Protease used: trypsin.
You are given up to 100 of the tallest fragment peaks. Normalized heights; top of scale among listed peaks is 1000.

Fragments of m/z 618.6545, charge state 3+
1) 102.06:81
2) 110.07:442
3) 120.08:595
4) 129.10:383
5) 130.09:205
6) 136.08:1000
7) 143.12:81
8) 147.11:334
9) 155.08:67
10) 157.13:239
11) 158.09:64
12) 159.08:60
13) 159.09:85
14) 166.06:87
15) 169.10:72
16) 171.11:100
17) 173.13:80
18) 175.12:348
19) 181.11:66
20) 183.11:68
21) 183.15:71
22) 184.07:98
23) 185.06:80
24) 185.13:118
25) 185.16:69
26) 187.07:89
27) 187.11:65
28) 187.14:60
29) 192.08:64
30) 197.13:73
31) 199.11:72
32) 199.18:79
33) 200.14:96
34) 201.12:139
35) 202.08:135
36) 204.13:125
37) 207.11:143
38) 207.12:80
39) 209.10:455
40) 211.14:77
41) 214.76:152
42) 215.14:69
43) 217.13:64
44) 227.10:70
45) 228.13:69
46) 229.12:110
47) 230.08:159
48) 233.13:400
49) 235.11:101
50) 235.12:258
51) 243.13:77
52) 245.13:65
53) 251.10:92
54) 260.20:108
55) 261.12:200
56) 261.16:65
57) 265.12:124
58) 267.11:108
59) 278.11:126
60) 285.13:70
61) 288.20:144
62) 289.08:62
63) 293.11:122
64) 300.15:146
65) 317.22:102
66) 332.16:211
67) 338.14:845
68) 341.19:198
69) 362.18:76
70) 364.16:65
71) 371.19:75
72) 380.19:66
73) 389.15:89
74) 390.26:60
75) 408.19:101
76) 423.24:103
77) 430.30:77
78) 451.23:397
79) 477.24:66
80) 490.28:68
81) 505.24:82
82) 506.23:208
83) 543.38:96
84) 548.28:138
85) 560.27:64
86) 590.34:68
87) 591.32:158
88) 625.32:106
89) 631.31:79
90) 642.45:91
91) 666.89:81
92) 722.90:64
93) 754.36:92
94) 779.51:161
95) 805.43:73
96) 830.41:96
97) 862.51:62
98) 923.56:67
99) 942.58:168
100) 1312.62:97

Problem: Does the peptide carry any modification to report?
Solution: Negative.

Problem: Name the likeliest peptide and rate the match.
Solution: NDYEYNIYHVLIGIK (prob. 99%)

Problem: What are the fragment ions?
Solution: Imm-Y = 136.08, Imm-H = 110.07, y1-H2O = 129.10, y1 = 147.11, y1-NH3 = 130.09, y8 = 942.58, y7 = 779.51, b2 = 230.08, a2 = 202.08, y2 = 260.20, y3 = 317.22, y5 = 543.38, y6 = 642.45, Imm-E = 102.06, y11 2+ = 666.89, y4 = 430.30, y7 2+ = 390.26

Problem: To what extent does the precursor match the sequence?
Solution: That is an error of +3.1 ppm, since the calculated m/z is 618.6526.